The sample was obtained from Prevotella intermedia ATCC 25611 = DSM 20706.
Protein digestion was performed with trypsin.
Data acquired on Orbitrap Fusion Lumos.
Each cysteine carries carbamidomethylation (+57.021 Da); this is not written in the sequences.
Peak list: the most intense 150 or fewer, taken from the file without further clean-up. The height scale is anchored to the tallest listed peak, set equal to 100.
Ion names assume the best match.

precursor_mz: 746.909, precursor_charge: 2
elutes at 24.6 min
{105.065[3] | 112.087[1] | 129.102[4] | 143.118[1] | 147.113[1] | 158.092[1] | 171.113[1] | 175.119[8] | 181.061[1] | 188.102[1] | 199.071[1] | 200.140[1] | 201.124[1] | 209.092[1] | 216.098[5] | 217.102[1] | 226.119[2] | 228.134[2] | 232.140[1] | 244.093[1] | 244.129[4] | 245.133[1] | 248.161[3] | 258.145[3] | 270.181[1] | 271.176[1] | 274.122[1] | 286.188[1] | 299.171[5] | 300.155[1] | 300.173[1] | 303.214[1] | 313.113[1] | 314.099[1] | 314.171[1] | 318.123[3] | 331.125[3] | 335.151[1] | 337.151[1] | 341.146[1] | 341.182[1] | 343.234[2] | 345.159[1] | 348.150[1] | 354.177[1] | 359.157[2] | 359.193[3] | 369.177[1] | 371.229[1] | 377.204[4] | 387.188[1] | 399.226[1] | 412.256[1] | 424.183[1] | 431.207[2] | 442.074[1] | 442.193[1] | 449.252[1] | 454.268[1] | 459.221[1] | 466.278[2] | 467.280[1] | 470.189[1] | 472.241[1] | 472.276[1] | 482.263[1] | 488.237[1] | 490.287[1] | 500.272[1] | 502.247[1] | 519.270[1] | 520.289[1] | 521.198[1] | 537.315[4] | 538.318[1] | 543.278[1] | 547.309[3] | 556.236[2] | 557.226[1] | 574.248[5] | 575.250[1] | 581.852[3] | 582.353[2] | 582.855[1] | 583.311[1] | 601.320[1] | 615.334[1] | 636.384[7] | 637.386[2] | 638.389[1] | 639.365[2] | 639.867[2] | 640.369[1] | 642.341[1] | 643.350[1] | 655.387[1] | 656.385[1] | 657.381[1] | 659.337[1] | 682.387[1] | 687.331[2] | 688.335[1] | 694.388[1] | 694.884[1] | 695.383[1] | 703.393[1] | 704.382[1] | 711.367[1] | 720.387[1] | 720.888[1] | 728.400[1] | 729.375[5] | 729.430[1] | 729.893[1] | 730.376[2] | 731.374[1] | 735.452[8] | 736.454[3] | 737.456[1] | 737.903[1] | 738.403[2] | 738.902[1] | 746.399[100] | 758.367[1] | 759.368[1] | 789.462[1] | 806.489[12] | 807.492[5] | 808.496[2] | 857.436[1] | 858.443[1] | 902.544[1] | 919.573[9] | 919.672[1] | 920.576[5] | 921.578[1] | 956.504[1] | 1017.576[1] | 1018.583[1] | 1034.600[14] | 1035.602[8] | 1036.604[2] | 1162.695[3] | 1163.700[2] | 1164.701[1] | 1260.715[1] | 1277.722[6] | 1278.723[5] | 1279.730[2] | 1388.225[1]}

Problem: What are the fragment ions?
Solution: y1+ +R (175.12) | y2+ +K (303.21) | y3+ +Y (466.28) | y4+ +A (537.32) | y5+ +V (636.38) | y6+ +V (735.45) | y7+ +A (806.49) | y8+ +L (919.57) | y9+ +D (1034.60) | y10+ +K (1162.70) | y10++ (581.85) | y11+ +D (1277.72) | y11++ (639.37) | y12++ +Q (703.39) | b2+ +SQ (216.10) | b3+ +D (331.13) | b4+ +K (459.22) | b5+ +D (574.25) | b6+ +L (687.33) | b7+ +A (758.37) | b8+ +V (857.44) | b9+ +V (956.50) | y1-NH3+ (158.09) | y2-NH3+ (286.19) | y3-NH3+ (449.25) | y4-NH3+ (520.29) | y7-NH3+ (789.46) | y8-NH3+ (902.54) | y9-NH3+ (1017.58) | y12-H2O++ (694.39) | y12-NH3++ (694.88) | b2-NH3+ (199.07) | b3-H2O+ (313.11) | b3-NH3+ (314.10) | b4-NH3+ (442.19) | b5-H2O+ (556.24) | b5-NH3+ (557.23) | a2+ (188.10) | a6+ (659.34) | a7+ (730.38) | precursor-H2O++ (737.90) | precursor-NH3++ (738.40) | internal AV-CO (143.12) | internal AV (171.11) | internal QD (244.09) | internal DK (244.13) | internal AVV (270.18) | internal DLA (300.16) | internal DKD (359.16) | internal DLAV (399.23) | internal DKDL (472.24) | Imm-R-NH3 (112.09) | b2+ isotope (217.10) | internal DK isotope (245.13) | y3+ isotope (467.28) | y4+ isotope (538.32) | b5+ isotope (575.25) | y10++ isotope (582.35) | y10++ 2nd isotope (582.86) | y5+ isotope (637.39) | y5+ 2nd isotope (638.39) | y11++ isotope (639.87) | y11++ 2nd isotope (640.37) | b6+ isotope (688.34) | y12-NH3++ isotope (695.38) | a7+ isotope (731.37) | y6+ isotope (736.45) | y6+ 2nd isotope (737.46) | precursor-NH3++ isotope (738.90) | b7+ isotope (759.37) | y7+ isotope (807.49) | y7+ 2nd isotope (808.50) | b8+ isotope (858.44) | y8+ isotope (920.58) | y8+ 2nd isotope (921.58) | y9-NH3+ isotope (1018.58) | y9+ isotope (1035.60) | y9+ 2nd isotope (1036.60) | y10+ isotope (1163.70) | y10+ 2nd isotope (1164.70) | y11+ isotope (1278.72) | y11+ 2nd isotope (1279.73)

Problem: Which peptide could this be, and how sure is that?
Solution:
1. SQDKDLAVVAYKR | almost certain, 99%

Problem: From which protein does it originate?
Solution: Elongation factor Ts (tsf, A0AAD1BI84), residues 320 to 332.

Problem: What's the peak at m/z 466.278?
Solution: The peak at m/z 466.278 is assigned to y3+, which represents the last 3 residues (YKR), charge 1+.

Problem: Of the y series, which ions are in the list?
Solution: y1, y2, y3, y4, y5, y6, y7, y8, y9, y10, y11 and y12.

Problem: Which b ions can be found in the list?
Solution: b2, b3, b4, b5, b6, b7, b8 and b9.